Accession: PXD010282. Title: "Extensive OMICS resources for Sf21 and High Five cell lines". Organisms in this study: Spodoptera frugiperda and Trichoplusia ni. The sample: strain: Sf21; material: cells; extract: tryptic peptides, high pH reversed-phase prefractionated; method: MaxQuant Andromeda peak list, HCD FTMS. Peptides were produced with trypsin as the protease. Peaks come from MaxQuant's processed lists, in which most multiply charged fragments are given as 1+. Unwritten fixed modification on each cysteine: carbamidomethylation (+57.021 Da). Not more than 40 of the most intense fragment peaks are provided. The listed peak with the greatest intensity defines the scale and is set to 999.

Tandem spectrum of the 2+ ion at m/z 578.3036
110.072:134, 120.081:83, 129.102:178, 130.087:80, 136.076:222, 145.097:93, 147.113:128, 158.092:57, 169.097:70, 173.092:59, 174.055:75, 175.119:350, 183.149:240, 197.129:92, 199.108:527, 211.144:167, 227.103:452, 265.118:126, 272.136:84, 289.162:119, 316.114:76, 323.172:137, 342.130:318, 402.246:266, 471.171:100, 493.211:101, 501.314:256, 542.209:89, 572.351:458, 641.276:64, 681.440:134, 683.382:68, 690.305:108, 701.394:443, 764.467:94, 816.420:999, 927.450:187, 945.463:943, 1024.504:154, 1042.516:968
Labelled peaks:
158.092 y1-NH3
175.119 y1
183.149 a2
199.108 internal-PE-CO
211.144 b2
227.103 internal-PE
272.136 y2-NH3
289.162 y2
316.114 internal-DEA
342.130 internal-PED
402.246 y3
471.171 internal-PEDE
501.314 y4
542.209 internal-PEDEA
572.351 y5
641.276 internal-PEDEAV
683.382 y6-H2O
701.394 y6
816.420 y7
927.450 y8-H2O
945.463 y8
1024.504 y9-H2O
1042.516 y9
Sequences that fit:
* LPEDEAVINR: near certain
Mods: none
Mass error: -0.4 ppm
Explained intensity: 79%
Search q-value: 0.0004
Observed mass: 1154.593 Da
Stretches of unproven order: none